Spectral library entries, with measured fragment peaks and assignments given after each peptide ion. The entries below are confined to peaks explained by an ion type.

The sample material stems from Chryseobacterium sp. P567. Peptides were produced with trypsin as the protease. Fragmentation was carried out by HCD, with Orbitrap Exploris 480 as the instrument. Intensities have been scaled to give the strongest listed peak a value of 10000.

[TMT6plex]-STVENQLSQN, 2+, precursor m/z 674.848
133.061, 1145 (y1)
198.087, 541 (int(SQ-H2O))
201.123, 399 (int(TV))
216.098, 4673 (int(SQ))
230.170, 989 (intact tag)
243.108, 4163 (y2-H2O)
244.092, 3669 (y2-NH3)
261.119, 1549 (y2)
317.202, 608 (b1)
331.125, 1478 (y3-NH3)
348.151, 747 (y3)
400.241, 288 (b2-H2O)
418.250, 2079 (b2)
489.322, 895 (a3)
499.307, 292 (b3-H2O)
517.318, 6528 (b3)
618.365, 760 (a4)
646.360, 7856 (b4)
732.408, 552 (a5)
743.376, 251 (b5-NH3)
760.402, 4910 (b5)
860.466, 2927 (a6)
870.450, 423 (b6-H2O)
871.435, 783 (b6-NH3)
888.460, 10000 (b6)
973.550, 981 (a7)
984.523, 430 (b7-NH3)
1001.544, 2756 (b7)
1060.583, 377 (a8)
1070.565, 1063 (b8-H2O)
1088.578, 1052 (b8)
Chance of being right: 0.99

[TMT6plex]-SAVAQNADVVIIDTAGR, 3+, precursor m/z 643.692
158.092, 1044 (y1-NH3)
175.119, 1416 (y1)
185.165, 790 (int(VI-CO))
186.087, 1689 (int(NA))
200.103, 1195 (int(AQ))
213.159, 480 (int(VI))
215.114, 651 (y2-NH3)
230.170, 595 (intact tag)
232.140, 612 (y2)
243.109, 737 (int(QN))
286.151, 324 (y3-NH3)
301.114, 1282 (int(NAD))
303.177, 567 (y3)
314.146, 486 (int(AQN))
314.171, 411 (int(DVV))
317.202, 424 (b1)
388.239, 2285 (b2)
404.225, 5073 (y4)
429.173, 494 (int(QNAD))
459.313, 831 (a3)
487.307, 10000 (b3)
502.224, 456 (y5-NH3)
519.252, 2905 (y5)
530.350, 385 (a4)
558.344, 7910 (b4)
632.336, 5254 (y6)
658.408, 593 (a5)
686.403, 6460 (b5)
745.419, 6753 (y7)
783.420, 335 (b6-NH3)
800.446, 1368 (b6)
844.486, 5054 (y8)
871.482, 513 (b7)
943.555, 1602 (y9)
969.483, 1024 (b8-NH3)
986.508, 5215 (b8)
1058.583, 2273 (y10)
1085.576, 967 (b9)
1129.619, 388 (y11)
1184.644, 324 (b10)
Chance of being right: 0.99

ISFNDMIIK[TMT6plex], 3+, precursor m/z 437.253
120.081, 2115 (immonium F)
173.128, 328 (a2)
183.113, 312 (b2-H2O)
201.123, 571 (b2)
207.113, 1047 (int(SF-CO))
217.097, 145 (int(SF-H2O))
217.137, 304 (int(MI-CO))
230.077, 767 (int(ND))
230.170, 1239 (intact tag)
235.107, 732 (int(SF))
245.131, 181 (int(MI))
245.184, 337 (y2^2)
247.075, 305 (int(DM))
262.118, 489 (int(FN))
330.181, 486 (b3-H2O)
349.150, 286 (int(SFN))
359.249, 178 (y1-NH3)
360.159, 140 (int(DMI))
361.118, 745 (int(NDM))
376.275, 9468 (y1)
377.145, 1866 (int(FND))
462.235, 300 (b4)
464.177, 1526 (int(SFND))
489.359, 10000 (y2)
559.252, 170 (b5-H2O)
560.239, 163 (b5-NH3)
577.260, 1289 (b5)
602.443, 1716 (y3)
690.288, 162 (b6-H2O)
691.277, 154 (b6-NH3)
708.303, 140 (b6)
733.487, 200 (y4)
848.513, 164 (y5)
Chance of being right: 0.98

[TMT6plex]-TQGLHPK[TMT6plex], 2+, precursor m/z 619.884
110.071, 540 (immonium H)
230.170, 3565 (intact tag)
303.223, 402 (a1)
331.218, 948 (b1)
376.276, 997 (y1)
459.277, 697 (b2)
473.329, 10000 (y2)
488.303, 224 (a3)
516.298, 1425 (b3)
592.376, 334 (y3-H2O)
601.388, 1391 (a4)
610.387, 1252 (y3)
610.879, 1100 (precursor-H2O^2)
611.367, 1363 (precursor-NH3^2)
629.382, 3478 (b4)
723.468, 238 (y4)
738.446, 2196 (a5)
748.433, 207 (b5-H2O)
766.441, 4747 (b5)
780.492, 765 (y5)
891.526, 451 (y6-NH3)
908.551, 221 (y6)
Chance of being right: 0.99